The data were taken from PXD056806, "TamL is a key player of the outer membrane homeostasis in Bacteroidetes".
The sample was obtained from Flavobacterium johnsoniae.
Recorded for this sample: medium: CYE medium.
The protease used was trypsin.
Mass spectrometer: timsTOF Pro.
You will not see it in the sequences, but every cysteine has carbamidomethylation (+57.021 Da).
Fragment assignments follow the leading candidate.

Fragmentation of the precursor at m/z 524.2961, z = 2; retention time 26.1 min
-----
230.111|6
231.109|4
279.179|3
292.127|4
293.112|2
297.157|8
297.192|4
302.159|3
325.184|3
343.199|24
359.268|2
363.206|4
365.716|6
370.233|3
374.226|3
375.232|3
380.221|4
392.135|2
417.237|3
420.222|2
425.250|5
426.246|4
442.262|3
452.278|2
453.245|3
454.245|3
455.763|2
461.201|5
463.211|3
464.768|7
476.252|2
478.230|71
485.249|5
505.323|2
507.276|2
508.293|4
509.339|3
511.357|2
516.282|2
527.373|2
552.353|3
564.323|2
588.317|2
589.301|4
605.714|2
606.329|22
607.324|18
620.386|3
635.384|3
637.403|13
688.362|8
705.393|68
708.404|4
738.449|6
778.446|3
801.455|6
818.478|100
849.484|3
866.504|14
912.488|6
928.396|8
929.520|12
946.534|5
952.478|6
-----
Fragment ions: y4 at 478.230; y5 at 606.329; y6 at 705.393; y7 at 818.478; y8 at 946.534; b2 at 230.111; b3 at 343.199; b4 at 442.262; b7 at 738.449; b8 at 866.504; y2-H2O at 292.127; y2-NH3 at 293.112; y4-NH3 at 461.201; y5-NH3 at 589.301; y6-NH3 at 688.362; y7-NH3 at 801.455; y8-NH3 at 929.520; b3-H2O at 325.184; b5-H2O at 552.353; b8-NH3 at 849.484; b8-NH3²⁺ at 425.250; int(PAQ) at 297.157; int(KPA) at 297.192
ID: TQIVKPAQY
Conf.: secure
Mods: none; Chemical formula: C48H78N12O14; Precursor mass error: +1.5 ppm; Share of listed intensity explained: 71%; Backbone bonds with an ion: 7 of 8; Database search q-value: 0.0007; Protein: Putative porin (SAMN05444388_11364, A0A1M5UA42); Location: 497-505; Order not shown by the fragments: P6-A7